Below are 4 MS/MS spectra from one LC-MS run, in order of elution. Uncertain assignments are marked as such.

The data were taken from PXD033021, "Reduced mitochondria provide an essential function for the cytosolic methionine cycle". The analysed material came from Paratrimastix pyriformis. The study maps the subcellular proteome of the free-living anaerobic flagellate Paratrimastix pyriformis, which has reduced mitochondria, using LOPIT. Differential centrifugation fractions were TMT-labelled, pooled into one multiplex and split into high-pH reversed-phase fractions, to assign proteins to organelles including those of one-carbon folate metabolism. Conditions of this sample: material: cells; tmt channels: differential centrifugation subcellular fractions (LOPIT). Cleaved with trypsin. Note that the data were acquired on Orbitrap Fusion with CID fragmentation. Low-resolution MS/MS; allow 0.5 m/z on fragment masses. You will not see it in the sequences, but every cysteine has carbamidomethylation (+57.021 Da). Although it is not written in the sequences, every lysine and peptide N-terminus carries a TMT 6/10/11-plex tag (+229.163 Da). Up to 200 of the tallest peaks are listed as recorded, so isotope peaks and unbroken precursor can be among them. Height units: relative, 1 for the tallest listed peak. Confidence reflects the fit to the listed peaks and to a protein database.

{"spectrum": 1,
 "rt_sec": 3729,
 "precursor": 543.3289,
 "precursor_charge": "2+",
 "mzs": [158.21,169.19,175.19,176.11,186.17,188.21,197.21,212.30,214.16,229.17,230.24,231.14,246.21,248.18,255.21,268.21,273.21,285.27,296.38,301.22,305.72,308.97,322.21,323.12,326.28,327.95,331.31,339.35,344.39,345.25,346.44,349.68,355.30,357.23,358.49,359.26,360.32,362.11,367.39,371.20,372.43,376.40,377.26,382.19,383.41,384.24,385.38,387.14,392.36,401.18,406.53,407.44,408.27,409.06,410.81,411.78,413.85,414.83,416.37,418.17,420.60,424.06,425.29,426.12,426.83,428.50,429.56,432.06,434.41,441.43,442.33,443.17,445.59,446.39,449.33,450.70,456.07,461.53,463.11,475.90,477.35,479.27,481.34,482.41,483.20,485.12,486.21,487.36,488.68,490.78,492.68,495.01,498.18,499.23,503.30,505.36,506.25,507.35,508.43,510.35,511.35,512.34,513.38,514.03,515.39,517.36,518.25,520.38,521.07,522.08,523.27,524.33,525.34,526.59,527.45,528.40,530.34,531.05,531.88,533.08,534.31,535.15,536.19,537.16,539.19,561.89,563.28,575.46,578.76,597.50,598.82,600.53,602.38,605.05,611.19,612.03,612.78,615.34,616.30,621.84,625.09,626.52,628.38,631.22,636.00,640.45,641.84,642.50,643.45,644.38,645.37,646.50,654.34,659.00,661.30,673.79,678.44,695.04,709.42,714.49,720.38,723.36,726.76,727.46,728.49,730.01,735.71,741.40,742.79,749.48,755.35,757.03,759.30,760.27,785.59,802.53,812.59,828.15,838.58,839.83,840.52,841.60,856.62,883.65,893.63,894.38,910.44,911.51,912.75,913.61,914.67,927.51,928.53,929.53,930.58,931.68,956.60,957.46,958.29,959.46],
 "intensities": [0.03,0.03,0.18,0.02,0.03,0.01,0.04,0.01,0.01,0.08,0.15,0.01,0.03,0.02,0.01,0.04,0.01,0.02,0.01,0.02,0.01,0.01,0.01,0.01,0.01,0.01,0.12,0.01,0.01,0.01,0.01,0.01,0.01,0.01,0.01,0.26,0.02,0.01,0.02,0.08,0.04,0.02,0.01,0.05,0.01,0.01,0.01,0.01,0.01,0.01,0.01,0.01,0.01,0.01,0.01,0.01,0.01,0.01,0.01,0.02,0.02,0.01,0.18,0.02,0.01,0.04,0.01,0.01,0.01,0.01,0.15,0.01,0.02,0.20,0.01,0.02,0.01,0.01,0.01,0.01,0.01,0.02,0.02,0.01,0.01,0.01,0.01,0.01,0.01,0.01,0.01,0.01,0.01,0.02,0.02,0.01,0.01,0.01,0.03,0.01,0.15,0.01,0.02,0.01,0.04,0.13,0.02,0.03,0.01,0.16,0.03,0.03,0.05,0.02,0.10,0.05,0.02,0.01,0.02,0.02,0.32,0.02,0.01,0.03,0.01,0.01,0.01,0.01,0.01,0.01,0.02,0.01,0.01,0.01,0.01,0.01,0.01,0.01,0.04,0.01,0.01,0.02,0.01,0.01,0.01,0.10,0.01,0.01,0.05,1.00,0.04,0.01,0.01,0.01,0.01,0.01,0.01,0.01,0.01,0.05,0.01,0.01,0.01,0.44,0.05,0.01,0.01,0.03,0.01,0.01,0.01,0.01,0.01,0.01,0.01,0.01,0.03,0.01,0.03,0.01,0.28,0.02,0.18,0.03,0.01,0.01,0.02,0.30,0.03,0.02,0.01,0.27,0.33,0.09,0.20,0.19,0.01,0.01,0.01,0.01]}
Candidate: ESVVPVAR
Match confidence: 80%
Next best: none of these - 20%
Precursor neutral mass: 1084.643 Da
Peaks accounted for:
- 158.21: y1-NH3
- 175.19: y1
- 229.17: y2-NH3
- 246.21: y2
- 331.31: a1
- 359.26: b1
- 360.32: b1 isotope
- 425.29: y4-NH3
- 426.12: y4-NH3 isotope
- 442.33: y4
- 443.17: y4 isotope
- 446.39: b2
- 517.36: a3
- 524.33: y5-NH3
- 527.45: b3-H2O
- 534.31: precursor-H2O(2+)
- 640.45: y6
- 644.38: b4
- 645.37: b4 isotope
- 727.46: y7
- 728.49: y7 isotope
- 741.40: b5
- 840.52: b6
- 841.60: b6 isotope
- 911.51: b7

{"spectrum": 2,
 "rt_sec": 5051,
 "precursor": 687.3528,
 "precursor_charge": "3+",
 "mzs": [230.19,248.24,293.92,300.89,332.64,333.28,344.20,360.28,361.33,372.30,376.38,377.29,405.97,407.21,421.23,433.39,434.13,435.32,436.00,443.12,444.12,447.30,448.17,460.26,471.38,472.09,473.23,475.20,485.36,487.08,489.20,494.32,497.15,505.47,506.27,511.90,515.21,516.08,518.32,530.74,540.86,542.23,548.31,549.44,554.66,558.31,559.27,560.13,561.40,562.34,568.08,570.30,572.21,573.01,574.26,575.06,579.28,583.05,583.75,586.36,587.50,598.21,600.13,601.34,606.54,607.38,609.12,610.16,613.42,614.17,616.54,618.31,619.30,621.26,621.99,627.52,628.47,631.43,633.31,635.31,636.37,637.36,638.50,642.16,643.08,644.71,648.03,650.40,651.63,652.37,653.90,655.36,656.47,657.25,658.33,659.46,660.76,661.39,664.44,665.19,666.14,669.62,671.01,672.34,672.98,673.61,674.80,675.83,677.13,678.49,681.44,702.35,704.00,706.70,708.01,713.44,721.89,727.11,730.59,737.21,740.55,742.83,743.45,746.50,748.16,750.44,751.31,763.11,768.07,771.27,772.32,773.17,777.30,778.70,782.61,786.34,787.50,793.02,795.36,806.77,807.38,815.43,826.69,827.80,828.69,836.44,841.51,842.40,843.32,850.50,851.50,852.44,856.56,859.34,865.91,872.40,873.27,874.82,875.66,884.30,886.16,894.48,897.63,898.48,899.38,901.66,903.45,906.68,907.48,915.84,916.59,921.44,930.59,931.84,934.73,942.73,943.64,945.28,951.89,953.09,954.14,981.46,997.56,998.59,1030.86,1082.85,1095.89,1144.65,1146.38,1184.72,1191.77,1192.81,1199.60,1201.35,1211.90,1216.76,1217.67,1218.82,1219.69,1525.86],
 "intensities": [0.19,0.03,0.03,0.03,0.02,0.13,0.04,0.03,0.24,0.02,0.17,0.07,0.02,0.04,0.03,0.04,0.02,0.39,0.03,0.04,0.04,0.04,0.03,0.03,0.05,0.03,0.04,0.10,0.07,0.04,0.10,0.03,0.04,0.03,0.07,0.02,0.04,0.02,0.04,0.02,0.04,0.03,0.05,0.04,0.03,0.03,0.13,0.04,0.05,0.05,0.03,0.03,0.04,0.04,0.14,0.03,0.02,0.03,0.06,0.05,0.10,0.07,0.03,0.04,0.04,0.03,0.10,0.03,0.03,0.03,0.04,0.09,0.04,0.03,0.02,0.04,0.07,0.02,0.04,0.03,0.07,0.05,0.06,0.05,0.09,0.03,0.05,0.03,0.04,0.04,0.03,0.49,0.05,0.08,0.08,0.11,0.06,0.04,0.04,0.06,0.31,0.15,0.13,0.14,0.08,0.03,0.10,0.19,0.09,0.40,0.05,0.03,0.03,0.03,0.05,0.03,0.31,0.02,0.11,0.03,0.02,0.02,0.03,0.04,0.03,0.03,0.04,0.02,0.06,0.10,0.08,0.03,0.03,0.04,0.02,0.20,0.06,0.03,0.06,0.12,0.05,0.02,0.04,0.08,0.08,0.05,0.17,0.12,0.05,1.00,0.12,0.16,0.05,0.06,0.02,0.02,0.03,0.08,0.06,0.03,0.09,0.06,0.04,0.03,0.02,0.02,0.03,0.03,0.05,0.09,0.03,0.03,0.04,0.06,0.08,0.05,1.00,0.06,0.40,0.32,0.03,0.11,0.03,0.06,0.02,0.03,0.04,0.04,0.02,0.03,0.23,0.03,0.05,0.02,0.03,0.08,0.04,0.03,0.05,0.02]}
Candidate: MPTPGRPLSFEEQADR
Match confidence: 98%
Chemical formula: C86[13C]4H143N24[15N]O28S | Precursor neutral mass: 2059.037 Da | Order taken from the database: M1-T3, P4-G5, P7-L8, F10-E11, Q13-A14
Peaks accounted for:
- 333.28: a1
- 361.33: y3 or b1
- 435.32: b6(2+)
- 489.20: y4
- 559.27: b3
- 560.13: b3 isotope
- 587.50: y10-H2O(2+)
- 618.31: y5
- 619.30: y5 isotope
- 674.80: y11(2+)
- 721.89: b11(2+)
- 786.34: b12(2+)
- 850.50: y15(2+) or b13(2+)
- 852.44: b6-NH3
- 886.16: b14(2+)
- 894.48: y7
- 934.73: b15-H2O(2+)
- 943.64: b15(2+)
- 981.46: y8
- 1191.77: y10
- 1192.81: y10 isotope

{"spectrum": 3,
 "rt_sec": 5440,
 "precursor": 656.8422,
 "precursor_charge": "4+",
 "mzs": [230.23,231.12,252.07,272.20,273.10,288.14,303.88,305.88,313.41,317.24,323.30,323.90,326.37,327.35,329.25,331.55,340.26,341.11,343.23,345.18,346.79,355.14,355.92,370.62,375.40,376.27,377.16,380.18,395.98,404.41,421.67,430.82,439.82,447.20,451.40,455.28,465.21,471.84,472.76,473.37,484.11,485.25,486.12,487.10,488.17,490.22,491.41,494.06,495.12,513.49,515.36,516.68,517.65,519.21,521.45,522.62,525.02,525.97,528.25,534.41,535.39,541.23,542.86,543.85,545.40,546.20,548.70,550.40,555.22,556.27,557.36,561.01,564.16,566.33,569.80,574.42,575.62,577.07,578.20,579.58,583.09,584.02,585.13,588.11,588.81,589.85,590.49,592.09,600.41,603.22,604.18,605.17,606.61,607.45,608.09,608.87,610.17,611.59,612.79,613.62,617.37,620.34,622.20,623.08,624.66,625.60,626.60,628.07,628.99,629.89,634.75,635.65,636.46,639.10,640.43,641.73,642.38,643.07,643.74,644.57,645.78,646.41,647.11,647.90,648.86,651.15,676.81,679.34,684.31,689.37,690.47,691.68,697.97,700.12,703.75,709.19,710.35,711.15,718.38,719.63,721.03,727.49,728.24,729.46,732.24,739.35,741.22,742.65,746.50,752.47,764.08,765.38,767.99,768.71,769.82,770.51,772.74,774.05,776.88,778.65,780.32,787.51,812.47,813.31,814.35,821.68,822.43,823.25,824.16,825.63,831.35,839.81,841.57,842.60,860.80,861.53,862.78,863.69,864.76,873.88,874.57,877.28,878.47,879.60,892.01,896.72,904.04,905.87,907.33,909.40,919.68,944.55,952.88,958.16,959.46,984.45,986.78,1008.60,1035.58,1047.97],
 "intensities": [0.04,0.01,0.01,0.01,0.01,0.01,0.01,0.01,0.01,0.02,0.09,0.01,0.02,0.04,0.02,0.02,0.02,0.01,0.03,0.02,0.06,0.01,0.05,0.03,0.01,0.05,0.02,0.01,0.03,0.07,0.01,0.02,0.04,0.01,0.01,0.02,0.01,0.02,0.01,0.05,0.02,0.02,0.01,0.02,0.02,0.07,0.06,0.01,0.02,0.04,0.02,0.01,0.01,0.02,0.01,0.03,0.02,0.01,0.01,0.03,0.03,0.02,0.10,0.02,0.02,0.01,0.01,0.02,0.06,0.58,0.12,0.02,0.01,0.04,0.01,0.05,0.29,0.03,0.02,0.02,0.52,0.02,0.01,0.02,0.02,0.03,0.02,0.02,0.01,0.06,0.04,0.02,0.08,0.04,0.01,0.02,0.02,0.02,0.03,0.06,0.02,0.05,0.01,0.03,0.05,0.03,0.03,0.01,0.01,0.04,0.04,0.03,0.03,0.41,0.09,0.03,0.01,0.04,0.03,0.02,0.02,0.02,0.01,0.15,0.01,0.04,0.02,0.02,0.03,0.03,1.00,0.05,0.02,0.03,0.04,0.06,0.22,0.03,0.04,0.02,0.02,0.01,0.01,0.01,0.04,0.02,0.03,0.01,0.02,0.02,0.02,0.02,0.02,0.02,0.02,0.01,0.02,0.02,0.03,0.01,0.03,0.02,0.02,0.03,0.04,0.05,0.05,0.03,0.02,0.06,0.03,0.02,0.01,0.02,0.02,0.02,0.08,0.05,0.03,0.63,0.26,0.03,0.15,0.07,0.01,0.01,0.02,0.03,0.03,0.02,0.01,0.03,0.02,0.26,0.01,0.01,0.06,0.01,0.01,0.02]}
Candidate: TPGAPGPAPDATAGLVHHEMAELR
Match confidence: 85%
Next best: none of these - 15%
Chemical formula: C111[13C]4H183N32[15N]O35S | Precursor neutral mass: 2623.340 Da | Order taken from the database: T1-G3, P5-G6, P9-R24
Peaks accounted for:
- 485.25: b3
- 556.27: b4
- 557.36: b4 isotope
- 583.09: y16(3+)
- 606.61: y17(3+)
- 639.10: y18(3+)
- 690.47: y20(3+)
- 710.35: b6
- 873.88: y16(2+)
- 878.47: b8
- 879.60: b8 isotope
- 958.16: y18(2+)

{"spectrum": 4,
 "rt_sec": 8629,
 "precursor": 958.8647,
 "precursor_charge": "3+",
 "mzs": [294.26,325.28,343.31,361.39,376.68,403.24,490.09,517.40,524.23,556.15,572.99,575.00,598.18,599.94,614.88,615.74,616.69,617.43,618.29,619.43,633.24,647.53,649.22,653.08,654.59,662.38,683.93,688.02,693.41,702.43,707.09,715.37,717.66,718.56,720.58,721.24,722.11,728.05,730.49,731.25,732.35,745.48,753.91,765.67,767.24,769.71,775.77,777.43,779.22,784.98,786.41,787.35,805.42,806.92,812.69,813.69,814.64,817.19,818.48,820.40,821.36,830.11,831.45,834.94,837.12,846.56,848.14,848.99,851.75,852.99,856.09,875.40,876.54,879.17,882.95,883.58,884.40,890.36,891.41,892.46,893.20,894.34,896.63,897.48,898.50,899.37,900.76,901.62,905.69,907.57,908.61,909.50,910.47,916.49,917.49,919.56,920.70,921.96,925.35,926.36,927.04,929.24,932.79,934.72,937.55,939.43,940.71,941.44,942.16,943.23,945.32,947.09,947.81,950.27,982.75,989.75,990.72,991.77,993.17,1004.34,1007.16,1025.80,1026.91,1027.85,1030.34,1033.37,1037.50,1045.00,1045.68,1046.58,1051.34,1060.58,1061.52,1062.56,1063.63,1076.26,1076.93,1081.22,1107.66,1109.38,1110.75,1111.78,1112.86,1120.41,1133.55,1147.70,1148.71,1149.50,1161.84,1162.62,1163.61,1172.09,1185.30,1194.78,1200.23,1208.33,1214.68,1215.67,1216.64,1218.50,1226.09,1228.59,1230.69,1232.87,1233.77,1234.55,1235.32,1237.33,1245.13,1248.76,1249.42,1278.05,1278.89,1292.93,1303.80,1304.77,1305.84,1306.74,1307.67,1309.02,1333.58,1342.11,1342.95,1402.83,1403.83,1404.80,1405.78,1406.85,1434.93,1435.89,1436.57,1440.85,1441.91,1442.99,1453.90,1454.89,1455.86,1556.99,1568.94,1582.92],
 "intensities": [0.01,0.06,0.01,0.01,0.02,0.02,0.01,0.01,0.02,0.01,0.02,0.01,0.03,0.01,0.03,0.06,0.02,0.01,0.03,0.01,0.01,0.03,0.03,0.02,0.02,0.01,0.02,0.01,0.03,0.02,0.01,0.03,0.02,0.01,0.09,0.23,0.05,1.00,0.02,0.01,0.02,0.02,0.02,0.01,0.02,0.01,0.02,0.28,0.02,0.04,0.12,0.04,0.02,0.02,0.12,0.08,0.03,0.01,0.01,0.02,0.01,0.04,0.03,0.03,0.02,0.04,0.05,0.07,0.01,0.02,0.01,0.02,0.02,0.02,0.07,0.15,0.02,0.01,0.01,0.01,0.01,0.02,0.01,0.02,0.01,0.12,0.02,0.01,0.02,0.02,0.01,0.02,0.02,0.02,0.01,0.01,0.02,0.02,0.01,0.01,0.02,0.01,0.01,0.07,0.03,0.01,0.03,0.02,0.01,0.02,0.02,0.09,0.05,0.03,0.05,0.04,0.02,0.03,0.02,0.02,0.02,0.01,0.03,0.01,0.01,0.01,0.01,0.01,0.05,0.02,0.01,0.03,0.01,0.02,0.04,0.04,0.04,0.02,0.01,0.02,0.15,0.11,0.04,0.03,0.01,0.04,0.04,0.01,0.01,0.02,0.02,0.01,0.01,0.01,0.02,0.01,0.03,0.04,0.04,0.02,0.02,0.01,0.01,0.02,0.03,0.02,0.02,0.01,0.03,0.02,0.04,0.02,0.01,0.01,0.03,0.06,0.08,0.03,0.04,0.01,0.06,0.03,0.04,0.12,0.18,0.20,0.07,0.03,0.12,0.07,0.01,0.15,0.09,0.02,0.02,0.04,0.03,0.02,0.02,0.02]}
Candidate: TVDAVAPVQPVQPPVPTAFTGGLPMR
Match confidence: 90%
Chemical formula: C128[13C]4H213N32[15N]O36S | Precursor neutral mass: 2873.572 Da | Order taken from the database: T1-A6, P10-V11, P13-V15, P16-L23, P24-R26
Peaks accounted for:
- 403.24: y3
- 721.24: y14(2+)
- 784.98: y15(2+)
- 786.41: b6
- 787.35: b6 isotope
- 883.58: b7
- 884.40: b7 isotope
- 947.09: y18(2+)
- 982.75: b8
- 1110.75: b9
- 1111.78: b9 isotope
- 1147.70: y11
- 1148.71: y11 isotope
- 1434.93: b12
- 1435.89: b12 isotope
- 1440.85: y14
- 1441.91: y14 isotope